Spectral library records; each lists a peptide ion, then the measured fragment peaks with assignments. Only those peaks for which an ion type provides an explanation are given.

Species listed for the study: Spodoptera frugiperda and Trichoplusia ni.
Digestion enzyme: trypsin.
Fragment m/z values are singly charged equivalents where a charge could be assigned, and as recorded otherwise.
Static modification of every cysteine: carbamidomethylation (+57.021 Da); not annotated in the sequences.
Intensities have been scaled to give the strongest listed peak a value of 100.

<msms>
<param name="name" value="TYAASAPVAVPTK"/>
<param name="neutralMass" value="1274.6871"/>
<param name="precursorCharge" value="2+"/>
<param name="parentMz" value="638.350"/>
<productMz>115.087 129.102 130.087 136.076 143.082 147.113 169.134 171.113 197.129 199.108 207.113 212.103 230.114 235.108 237.123 247.107 248.161 265.118 268.166 318.145 327.203 336.155 339.203 345.214 367.234 444.283 476.214 515.321 711.440 782.478 869.508 940.547 1011.585</productMz>
<i>1.8 4.2 3.1 15.8 2.6 8.7 3.8 2.3 5.5 3.9 2.6 4.2 2.7 4.1 100.0 1.7 5.3 41.1 18.3 3.5 4.2 17.9 4.2 52.1 9.8 5.9 3.0 4.2 19.4 3.6 6.6 5.5 8.9</i>
<label>"int. AA-CO" "y1-H2O" "y1-NH3" "imm Y" "int. AA" "y1" "int. PV-CO" "int. VA" "int. PV" "int. PT" "int. YA-CO" "int. AAS-H2O" "int. AAS" "int. YA" "a2" "b2-H2O" "y2" "b2" "int. APV" "b3-H2O" "y3-H2O" "b3" "int. APVA" "y3" "int. PVAV" "y4" "b5-H2O" "y5" "y7" "y8" "y9" "y10" "y11"</label>
</msms>
Certainty: 99%

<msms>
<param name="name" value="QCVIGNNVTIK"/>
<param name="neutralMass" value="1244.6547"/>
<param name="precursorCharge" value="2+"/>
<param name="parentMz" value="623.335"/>
<productMz>129.102 130.086 147.113 173.128 201.123 260.197 271.086 272.069 286.114 289.096 343.233 361.244 370.154 371.137 385.182 388.165 460.313 483.238 574.354 654.301 688.400 745.419 768.343 858.505 867.411 957.573</productMz>
<i>22.5 19.5 44.6 8.4 8.4 19.6 24.2 100.0 12.3 34.0 8.5 40.7 15.6 41.5 13.1 16.3 7.7 12.4 7.4 10.2 8.1 84.0 29.8 49.2 11.4 25.6</i>
<label>"y1-H2O" "y1-NH3" "y1" "int. VT-CO" "int. VT" "y2" "b2-H2O" "b2-NH3" "int. GNN" "b2" "y3-H2O" "y3" "b3-H2O" "b3-NH3" "int. GNNV" "b3" "y4" "b4-H2O" "y5" "b6-H2O" "y6" "y7" "b7-H2O" "y8" "b8-H2O" "y9"</label>
</msms>
Certainty: 99%

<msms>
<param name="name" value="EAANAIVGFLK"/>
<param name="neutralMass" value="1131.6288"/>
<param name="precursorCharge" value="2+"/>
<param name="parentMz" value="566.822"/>
<productMz>120.081 129.102 130.086 147.113 158.092 173.092 183.077 186.087 201.087 254.114 257.125 260.197 304.165 368.156 389.256 407.266 417.249 439.192 464.287 563.355 676.439 747.478 861.516 932.556</productMz>
<i>44.8 65.0 73.3 100.0 12.4 48.5 24.3 35.4 31.3 11.0 17.5 55.5 31.6 15.4 15.2 12.4 11.3 44.1 52.3 71.4 33.5 25.6 14.7 11.1</i>
<label>"imm F" "y1-H2O" "y1-NH3" "y1" "int. AN-CO" "a2" "b2-H2O" "int. AN" "b2" "b3-H2O" "int. AAN" "y2" "int. VGF" "b4-H2O" "y3-H2O" "y3" "int. IVGF" "b5-H2O" "y4" "y5" "y6" "y7" "y8" "y9"</label>
</msms>
Certainty: 99%

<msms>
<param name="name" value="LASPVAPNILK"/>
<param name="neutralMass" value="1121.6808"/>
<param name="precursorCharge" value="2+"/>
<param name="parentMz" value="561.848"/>
<productMz>129.102 130.086 147.113 157.133 185.128 244.165 260.197 266.150 268.165 272.160 283.140 284.161 325.187 355.197 373.281 396.224 438.272 479.263 584.376 592.348 655.413 754.481 851.536 938.573</productMz>
<i>36.3 26.8 41.9 66.1 81.7 7.3 16.3 24.0 15.0 14.0 7.5 14.1 46.5 10.6 6.8 16.9 17.2 7.7 100.0 13.9 95.0 45.9 84.6 13.7</i>
<label>"y1-H2O" "y1-NH3" "y1" "a2" "b2" "a3" "y2" "int. SPV-H2O" "int. PVA" "b3" "int. APN" "int. SPV" "int. PNI" "int. ASPV" "y3" "int. APNI" "int. PNIL" "int. PVAPN" "y5" "int. PVAPNI" "y6" "y7" "y8" "y9"</label>
</msms>
Certainty: 99%

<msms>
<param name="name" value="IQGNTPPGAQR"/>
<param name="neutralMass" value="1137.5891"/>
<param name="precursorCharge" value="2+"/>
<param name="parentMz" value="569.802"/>
<productMz>158.092 172.071 175.119 186.087 214.155 216.098 225.123 242.150 255.109 273.119 299.171 300.130 303.177 323.170 374.215 401.177 413.212 431.236 451.230 511.263 528.289 608.316 625.341 726.388 822.419 823.406 840.431 879.443 880.430 897.453 1007.501 1008.484 1025.510</productMz>
<i>1.8 2.3 12.7 6.3 3.3 2.8 17.7 27.6 3.7 5.6 6.4 3.6 3.9 2.4 1.9 2.5 1.8 6.2 3.2 3.3 28.2 14.1 100.0 15.6 3.0 2.8 10.5 4.9 11.1 86.9 12.1 8.4 3.2</i>
<label>"y1-NH3" "int. GN" "y1" "int. QG" "a2" "int. NT" "b2-NH3" "b2" "int. GNT-H2O" "int. GNT" "b3" "int. QGN" "y2" "int. PPGA" "y3" "int. QGNT" "b4" "y4" "int. PPGAQ" "y5-NH3" "y5" "y6-NH3" "y6" "y7" "y8-H2O" "y8-NH3" "y8" "y9-H2O" "y9-NH3" "y9" "y10-H2O" "y10-NH3" "y10"</label>
</msms>
Certainty: 99%